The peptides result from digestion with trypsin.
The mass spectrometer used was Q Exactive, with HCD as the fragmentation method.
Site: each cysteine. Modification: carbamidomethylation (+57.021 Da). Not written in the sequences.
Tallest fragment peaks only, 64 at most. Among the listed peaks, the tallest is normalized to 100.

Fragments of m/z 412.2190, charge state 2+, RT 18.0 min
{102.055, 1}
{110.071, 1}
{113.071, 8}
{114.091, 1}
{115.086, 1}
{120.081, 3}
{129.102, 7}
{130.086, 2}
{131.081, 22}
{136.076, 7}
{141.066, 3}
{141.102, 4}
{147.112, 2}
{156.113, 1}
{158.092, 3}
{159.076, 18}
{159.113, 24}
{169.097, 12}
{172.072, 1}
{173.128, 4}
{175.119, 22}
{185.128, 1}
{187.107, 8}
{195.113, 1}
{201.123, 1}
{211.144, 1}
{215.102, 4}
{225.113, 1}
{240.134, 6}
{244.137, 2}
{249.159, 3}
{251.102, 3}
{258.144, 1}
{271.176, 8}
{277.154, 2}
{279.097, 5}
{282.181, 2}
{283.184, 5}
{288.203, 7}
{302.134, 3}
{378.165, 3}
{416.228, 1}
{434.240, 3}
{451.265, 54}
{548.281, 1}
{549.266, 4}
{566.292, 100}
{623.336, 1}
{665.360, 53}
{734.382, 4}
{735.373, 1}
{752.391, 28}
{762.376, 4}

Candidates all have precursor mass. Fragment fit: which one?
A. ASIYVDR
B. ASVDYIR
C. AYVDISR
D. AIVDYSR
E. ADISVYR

Best fit: B

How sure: secure, 99%
Peak identities:
| m/z | ion |
|---|---|
| 175.119 | y1 |
| 288.203 | y2 |
| 451.265 | y3 |
| 566.292 | y4 |
| 665.360 | y5 |
| 752.391 | y6 |
| 159.076 | b2 |
| 258.144 | b3 |
| 158.092 | y1-17 |
| 271.176 | y2-17 |
| 434.240 | y3-17 |
| 548.281 | y4-18 |
| 549.266 | y4-17 |
| 734.382 | y6-18 |
| 141.066 | b2-18 |
| 240.134 | b3-18 |
| 131.081 | a2 |
| 159.113 | SV-28 internal |
| 169.097 | SV-18 internal |
| 187.107 | SV internal |
| 215.102 | VD internal |
| 249.159 | YI-28 internal |
| 251.102 | DY-28 internal |
| 277.154 | YI internal |
| 279.097 | DY internal |
| 302.134 | SVD internal |
| 378.165 | VDY internal |
| 136.076 | imm(Y) |